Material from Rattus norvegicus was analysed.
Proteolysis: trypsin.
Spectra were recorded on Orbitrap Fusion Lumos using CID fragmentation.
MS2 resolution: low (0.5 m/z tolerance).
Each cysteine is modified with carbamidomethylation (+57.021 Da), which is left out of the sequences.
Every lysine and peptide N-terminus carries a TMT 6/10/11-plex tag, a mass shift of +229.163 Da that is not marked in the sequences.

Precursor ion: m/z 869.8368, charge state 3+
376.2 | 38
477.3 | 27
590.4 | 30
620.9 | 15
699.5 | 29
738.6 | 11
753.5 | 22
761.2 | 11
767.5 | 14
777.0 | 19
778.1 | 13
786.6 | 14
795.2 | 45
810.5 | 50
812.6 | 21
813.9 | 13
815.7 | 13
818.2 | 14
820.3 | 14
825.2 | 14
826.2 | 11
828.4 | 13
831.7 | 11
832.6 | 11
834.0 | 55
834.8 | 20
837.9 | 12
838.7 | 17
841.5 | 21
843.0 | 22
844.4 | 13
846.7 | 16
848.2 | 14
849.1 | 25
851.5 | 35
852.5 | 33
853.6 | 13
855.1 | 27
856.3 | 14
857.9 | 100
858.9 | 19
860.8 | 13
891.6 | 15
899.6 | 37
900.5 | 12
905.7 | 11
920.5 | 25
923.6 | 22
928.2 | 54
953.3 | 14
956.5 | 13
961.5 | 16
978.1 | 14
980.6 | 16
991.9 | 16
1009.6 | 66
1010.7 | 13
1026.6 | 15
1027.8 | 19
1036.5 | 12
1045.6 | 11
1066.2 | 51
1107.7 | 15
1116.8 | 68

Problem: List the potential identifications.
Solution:
* GSLLVLGSANVDESLLGYLTK [confident]

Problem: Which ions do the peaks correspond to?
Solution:
| m/z | ion |
|---|---|
| 376.2 | y1 |
| 477.3 | y2 |
| 590.4 | y3 |
| 620.9 | b11^2+ |
| 699.5 | b5 |
| 753.5 | y4 |
| 786.6 | b14^2+ |
| 810.5 | y5 |
| 812.6 | b6 |
| 834.0 | b15-18^2+ |
| 843.0 | b15^2+ |
| 899.6 | b16^2+ |
| 923.6 | y6 |
| 928.2 | b17^2+ |
| 956.5 | b8 |
| 1009.6 | b18^2+ or b9-18 |
| 1036.5 | y7 |
| 1066.2 | b19^2+ |
| 1116.8 | b20^2+ |

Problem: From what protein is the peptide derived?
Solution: Glutamine-dependent NAD(+) synthetase (Nadsyn1, Q812E8), residues 508 to 528.